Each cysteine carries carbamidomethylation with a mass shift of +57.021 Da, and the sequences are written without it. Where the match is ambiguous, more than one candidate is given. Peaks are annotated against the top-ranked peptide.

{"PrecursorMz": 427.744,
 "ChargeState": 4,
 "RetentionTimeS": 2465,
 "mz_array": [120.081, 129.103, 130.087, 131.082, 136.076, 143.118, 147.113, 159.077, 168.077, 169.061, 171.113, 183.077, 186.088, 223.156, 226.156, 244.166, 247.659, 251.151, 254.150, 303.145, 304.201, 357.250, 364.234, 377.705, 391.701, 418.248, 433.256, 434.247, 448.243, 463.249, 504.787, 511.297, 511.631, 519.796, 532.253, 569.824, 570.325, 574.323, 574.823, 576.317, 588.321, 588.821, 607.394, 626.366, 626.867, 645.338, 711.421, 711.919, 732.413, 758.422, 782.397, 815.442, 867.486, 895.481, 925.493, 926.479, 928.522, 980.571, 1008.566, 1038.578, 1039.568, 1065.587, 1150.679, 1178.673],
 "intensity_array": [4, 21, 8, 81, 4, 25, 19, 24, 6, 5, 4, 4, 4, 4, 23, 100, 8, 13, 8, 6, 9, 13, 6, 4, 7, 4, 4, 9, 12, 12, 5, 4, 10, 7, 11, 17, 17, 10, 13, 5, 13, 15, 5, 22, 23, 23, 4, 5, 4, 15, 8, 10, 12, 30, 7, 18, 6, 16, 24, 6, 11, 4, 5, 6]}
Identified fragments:
y1: 147.113
y2: 244.166
y3: 357.250
y4^2: 247.659
y5: 607.394
y5^2: 304.201
y9^2: 569.824
y10^2: 626.366
y12^2: 711.421
b2: 159.077
b6: 570.325
y1-H2O: 129.103
y1-NH3: 130.087
y2-H2O: 226.156
a2: 131.082
IHL internal: 364.234
LYR internal: 433.256
YRPD internal: 532.253
PDIHL internal: 576.317
Y immonium: 136.076
y10^2 M+1: 626.867
y12^2 M+1: 711.919
Hits:
1. SAQGILYRPDIHLPK (0.99)
Chemical formula: C78H126N22O21; Calculated mass: 1706.9468 Da; Bond coverage: 9 of 14; Protein: Uncharacterized protein (FUG_LOCUS35225, A0A2H3FTS4); Precursor neutral mass: 1706.947 Da; Order not shown by the fragments: S1-A2, G4-I5, Y7-D10

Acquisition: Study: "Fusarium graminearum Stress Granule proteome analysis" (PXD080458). The material is from Fusarium graminearum. Recorded for this sample: extract: stress granule-enriched fraction. Digestion of the proteins employed trypsin. What were the spectra measured on? Q Exactive.